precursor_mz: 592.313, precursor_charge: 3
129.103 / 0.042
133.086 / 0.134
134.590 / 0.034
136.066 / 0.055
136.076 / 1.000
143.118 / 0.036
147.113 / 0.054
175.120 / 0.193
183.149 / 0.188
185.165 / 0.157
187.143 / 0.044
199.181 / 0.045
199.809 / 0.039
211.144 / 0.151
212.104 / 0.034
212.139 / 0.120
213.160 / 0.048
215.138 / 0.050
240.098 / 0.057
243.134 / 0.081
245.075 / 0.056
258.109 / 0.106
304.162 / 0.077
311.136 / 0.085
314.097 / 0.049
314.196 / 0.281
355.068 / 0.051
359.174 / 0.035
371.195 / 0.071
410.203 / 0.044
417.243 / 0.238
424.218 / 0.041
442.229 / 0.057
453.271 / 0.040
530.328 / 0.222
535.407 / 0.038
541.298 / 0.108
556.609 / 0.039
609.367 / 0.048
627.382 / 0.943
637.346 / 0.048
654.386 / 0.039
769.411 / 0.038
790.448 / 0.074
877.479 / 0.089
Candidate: VLEQALDESYPLLER
Confidence: firm
PTMs: none | Molecular formula: C79H127N19O27 | Observed mass: 1773.917 Da | Order not shown by the fragments: V1-L2, E3-A5
Peak annotations: 136.076 immonium Y; 627.382 y5; 314.196 y5++; 417.243 y3; 530.328 y4; 175.120 y1; 183.149 int PL-CO; 185.165 a2; 211.144 int PL; 541.298 b5; 258.109 int EQ; 877.479 y7; 243.134 int LE; 304.162 y2; 790.448 y6; 371.195 int LEQ; 442.229 int LEQA; 240.098 int EQ-H2O; 245.075 int DE; 215.138 int LE-CO; 213.160 b2; 609.367 y5-H2O; 453.271 int PLLE; 654.386 b6; 769.411 b7

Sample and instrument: Proteolysis was carried out with trypsin. Measured on Q Exactive (HCD).